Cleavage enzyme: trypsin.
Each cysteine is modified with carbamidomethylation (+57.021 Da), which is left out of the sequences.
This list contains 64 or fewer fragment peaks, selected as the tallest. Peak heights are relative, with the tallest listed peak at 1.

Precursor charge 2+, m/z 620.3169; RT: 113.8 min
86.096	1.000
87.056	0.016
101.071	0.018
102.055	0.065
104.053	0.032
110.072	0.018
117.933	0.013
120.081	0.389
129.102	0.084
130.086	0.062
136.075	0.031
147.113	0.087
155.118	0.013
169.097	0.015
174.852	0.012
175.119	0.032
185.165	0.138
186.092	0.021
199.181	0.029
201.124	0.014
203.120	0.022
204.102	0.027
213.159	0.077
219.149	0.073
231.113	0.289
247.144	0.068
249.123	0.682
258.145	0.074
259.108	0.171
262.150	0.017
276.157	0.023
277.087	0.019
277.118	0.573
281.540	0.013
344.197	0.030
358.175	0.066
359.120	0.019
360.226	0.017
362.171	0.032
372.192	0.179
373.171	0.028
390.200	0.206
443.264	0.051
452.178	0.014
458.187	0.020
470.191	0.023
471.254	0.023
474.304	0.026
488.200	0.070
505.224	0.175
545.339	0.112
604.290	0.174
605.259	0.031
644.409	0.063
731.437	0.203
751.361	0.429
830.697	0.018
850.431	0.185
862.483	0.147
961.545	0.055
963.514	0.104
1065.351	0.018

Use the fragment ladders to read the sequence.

The precursor, m/z 620.3169 with charge state 2+, has neutral mass 1238.619 Da.

y-ion ladder, read starting at the C-terminus, from H2O plus a proton (19.018):
y1 147.113: +128.095 = K
y2 276.157: +129.044 = E
y4 505.224: +229.067 = a mass that would fit D + N
y5 604.290: +99.066 = V
y6 751.361: +147.071 = F
y8 963.514: +212.153 = a mass that would fit L/I + V
Between the last y ion and the whole peptide (MH+): 276.11 = a mass that would fit E + F

The b ions, taken from the N-terminus, build up from a proton (1.007):
b2 277.118: +276.111 = a mass that would fit E + F
b3 390.200: +113.082 = L/I
b ion 850.431: +460.231 = a gap (residues unknown)
Remaining mass between the last b ion and MH+ - H2O: 371.18 = a gap (residues unknown)

From b 390.200, y 751.361 and the neutral mass: 99.07 = V
From b 850.431, y 505.224 and the neutral mass: 115.02 = D
From b 850.431, y 276.157 and the neutral mass: 114.05 = N

That gives [276.111]LVFVDNEK; these steps do not settle the rest. Mass does not tell L from I, so L stands for either.

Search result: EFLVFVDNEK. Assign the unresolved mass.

276.111: EF, 276.111 by calculation
Total: 1238.618 Da calculated, 1238.619 Da from the precursor.

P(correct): 0.99
Peak labels:
- 86.096: imm L/I
- 249.123: a2
- 277.118: b2
- 751.361: y6
- 120.081: imm F
- 390.200: b3
- 850.431: b7
- 372.192: b3-H2O
- 505.224: y4
- 604.290: y5
- 259.108: b2-H2O
- 185.165: int. LV-CO
- 963.514: y8
- 147.113: y1
- 129.102: y1-H2O
- 213.159: int. LV
- 258.145: y2-H2O
- 219.149: int. VF-CO
- 488.200: y4-NH3
- 247.144: int. VF
- 102.055: a1
- 130.086: y1-NH3
- 362.171: int. FVD
- 373.171: y3-NH3
- 276.157: y2
- 458.187: int. VDNE
- 359.120: int. DNE
- 360.226: int. FLV
- 87.056: imm N